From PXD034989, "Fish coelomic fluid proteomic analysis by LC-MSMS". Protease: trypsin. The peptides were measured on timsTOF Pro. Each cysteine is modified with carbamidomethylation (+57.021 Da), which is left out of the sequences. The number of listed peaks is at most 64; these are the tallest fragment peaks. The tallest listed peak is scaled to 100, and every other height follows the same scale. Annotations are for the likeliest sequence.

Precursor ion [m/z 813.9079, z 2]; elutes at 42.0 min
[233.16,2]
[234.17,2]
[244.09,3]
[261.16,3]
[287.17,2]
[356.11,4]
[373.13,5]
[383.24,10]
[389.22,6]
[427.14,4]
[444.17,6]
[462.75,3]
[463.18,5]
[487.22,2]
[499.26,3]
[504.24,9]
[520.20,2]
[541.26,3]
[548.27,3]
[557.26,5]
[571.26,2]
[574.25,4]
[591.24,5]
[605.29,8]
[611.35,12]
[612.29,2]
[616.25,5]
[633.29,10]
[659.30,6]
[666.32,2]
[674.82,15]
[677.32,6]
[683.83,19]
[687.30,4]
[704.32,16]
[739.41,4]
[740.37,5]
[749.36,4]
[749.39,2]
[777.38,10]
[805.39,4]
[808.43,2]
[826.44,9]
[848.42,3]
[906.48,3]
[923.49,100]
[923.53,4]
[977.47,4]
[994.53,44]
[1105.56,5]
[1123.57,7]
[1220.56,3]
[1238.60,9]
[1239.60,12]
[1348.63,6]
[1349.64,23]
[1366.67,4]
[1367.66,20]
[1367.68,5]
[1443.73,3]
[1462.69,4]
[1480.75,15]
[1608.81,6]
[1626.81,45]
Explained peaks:
a2: 233.16
b2: 261.16
internal QDE: 373.13
y3: 383.24
b3: 389.22
internal QDEA: 444.17
b4-NH3: 487.22
b4: 504.24
internal PSQLD: 541.26
a5: 605.29
y5: 611.35
b5-NH3: 616.25
b5: 633.29
y12-H2O++: 674.82
y12++: 683.83
b6-NH3: 687.30
b6: 704.32
y6: 739.41
y13++: 740.37
p-NH3++: 805.39
y7-H2O: 808.43
y7: 826.44
y8: 923.49
y9: 994.53
y10-H2O: 1105.56
y10: 1123.57
y11: 1238.60
y11 isotope: 1239.60
y12-H2O: 1348.63
y12-NH3: 1349.64
y12: 1366.67
b13-H2O: 1462.69
p: 1626.81
Putative peptide: FLQDEAPSQLDHVK
Probability correct: 0.99
Mass error: -2.3 ppm | Intensity explained: 74% | Bond coverage: 10 of 13 | Protein: Apolipoprotein A-I-2-like (LOC113058252, A0A6P6LEJ7) | Precursor neutral mass: 1625.801 Da